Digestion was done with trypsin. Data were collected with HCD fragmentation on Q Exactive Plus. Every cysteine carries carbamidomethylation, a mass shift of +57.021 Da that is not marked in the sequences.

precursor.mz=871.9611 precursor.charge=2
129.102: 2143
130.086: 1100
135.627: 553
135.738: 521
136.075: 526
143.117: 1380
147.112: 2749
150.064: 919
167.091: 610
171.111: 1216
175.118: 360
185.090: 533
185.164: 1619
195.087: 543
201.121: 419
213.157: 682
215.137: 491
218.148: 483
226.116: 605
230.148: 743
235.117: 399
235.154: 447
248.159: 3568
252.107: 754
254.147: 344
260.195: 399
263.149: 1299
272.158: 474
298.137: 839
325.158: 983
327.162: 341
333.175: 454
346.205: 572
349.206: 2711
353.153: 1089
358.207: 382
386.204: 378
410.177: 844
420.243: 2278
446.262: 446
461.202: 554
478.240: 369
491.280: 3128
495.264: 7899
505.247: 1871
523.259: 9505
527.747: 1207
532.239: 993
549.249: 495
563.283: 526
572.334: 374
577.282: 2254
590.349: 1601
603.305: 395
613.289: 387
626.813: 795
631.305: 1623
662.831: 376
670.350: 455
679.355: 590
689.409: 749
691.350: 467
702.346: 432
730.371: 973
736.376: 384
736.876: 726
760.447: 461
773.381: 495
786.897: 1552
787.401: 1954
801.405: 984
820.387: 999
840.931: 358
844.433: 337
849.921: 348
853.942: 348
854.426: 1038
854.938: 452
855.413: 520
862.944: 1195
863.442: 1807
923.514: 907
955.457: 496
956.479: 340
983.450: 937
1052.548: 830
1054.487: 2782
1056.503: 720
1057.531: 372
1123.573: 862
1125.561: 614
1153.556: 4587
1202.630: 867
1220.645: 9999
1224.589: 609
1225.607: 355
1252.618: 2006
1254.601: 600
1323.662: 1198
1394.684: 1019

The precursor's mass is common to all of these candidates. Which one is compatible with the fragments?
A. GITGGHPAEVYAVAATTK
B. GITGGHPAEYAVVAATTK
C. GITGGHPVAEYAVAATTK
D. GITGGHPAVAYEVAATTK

GITGGHPAEYAVVAATTK, candidate B. Ion types: b and y; matched: 24 for A, 28 for B, 20 for C and 22 for D.

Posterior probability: 99%
Peak identities: 147.112 is y1+; 248.159 is y2+; 349.206 is y3+; 420.243 is y4+; 491.280 is y5+; 590.349 is y6+; 689.409 is y7+; 760.447 is y8+; 923.514 is y9+; 1052.548 is y10+; 1220.645 is y12+; 679.355 is y13++; 736.376 is y15++; 786.897 is y16++; 171.111 is b2+; 272.158 is b3+; 386.204 is b5+; 523.259 is b6+; 691.350 is b8+; 820.387 is b9+; 983.450 is b10+; 1054.487 is b11+; 527.747 is b11++; 1153.556 is b12+; 577.282 is b12++; 1252.618 is b13+; 626.813 is b13++; 1323.662 is b14+; 129.102 is y1-H2O+; 130.086 is y1-NH3+; 230.148 is y2-H2O+; 572.334 is y6-H2O+; 1202.630 is y12-H2O+; 670.350 is y13-H2O++; 254.147 is b3-H2O+; 505.247 is b6-H2O+; 143.117 is a2+; 358.207 is a5+; 495.264 is a6+; 955.457 is a10+; 1125.561 is a12+; 862.944 is prec-H2O++; 863.442 is prec-NH3++; 167.091 is int(GH-CO); 195.087 is int(GH); 215.137 is int(IT); 235.117 is int(HP); 252.107 is int(GGH); 298.137 is int(PAE); 353.153 is int(TGGH); 461.202 is int(PAEY); 532.239 is int(PAEYA); 631.305 is int(PAEYAV); 136.075 is imm Y; 787.401 is y16++ isotope